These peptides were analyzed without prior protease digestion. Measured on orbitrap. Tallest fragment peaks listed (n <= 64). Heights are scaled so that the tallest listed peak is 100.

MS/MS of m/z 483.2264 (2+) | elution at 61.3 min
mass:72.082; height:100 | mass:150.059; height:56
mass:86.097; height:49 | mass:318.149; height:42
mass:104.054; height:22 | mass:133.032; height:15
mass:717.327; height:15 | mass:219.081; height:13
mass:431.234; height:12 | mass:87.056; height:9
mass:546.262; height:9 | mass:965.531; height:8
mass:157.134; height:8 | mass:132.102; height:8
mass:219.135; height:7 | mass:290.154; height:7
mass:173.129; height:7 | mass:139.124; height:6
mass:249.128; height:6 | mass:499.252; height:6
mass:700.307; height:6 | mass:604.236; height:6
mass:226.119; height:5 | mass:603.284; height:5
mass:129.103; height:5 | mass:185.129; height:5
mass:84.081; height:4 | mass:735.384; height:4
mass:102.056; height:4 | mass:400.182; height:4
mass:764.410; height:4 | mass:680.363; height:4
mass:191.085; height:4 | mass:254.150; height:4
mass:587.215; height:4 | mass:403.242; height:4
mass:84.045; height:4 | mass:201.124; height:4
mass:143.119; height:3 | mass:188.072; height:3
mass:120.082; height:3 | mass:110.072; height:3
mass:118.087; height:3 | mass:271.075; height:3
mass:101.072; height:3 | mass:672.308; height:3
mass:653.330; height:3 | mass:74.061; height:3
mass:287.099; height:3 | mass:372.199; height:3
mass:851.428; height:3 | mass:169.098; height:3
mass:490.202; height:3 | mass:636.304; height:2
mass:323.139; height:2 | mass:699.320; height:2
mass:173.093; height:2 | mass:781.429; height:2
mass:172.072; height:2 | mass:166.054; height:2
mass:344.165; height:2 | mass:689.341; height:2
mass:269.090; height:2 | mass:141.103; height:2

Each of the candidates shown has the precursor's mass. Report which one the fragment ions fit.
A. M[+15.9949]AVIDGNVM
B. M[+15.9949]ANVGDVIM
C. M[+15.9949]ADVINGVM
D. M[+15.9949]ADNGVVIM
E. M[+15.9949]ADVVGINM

Final answer: A, M[+15.9949]AVIDGNVM.

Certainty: very high
Fragment assignments: 72.082 is immonium V, 86.097 is immonium L/I, 87.056 is immonium N, 104.054 is immonium M, 150.059 is y(1), 172.072 is GN internal, 191.085 is a(2), 219.081 is b(2), 249.128 is y(2), 254.150 is b(3)-CH4SO, 287.099 is DGN internal, 290.154 is a(3), 318.149 is b(3), 400.182 is IDGN internal, 403.242 is a(4), 431.234 is b(4), 546.262 is b(5), 603.284 is b(6), 653.330 is b(7)-CH4SO, 699.320 is b(7)-H2O, 700.307 is b(7)-NH3, 717.327 is b(7)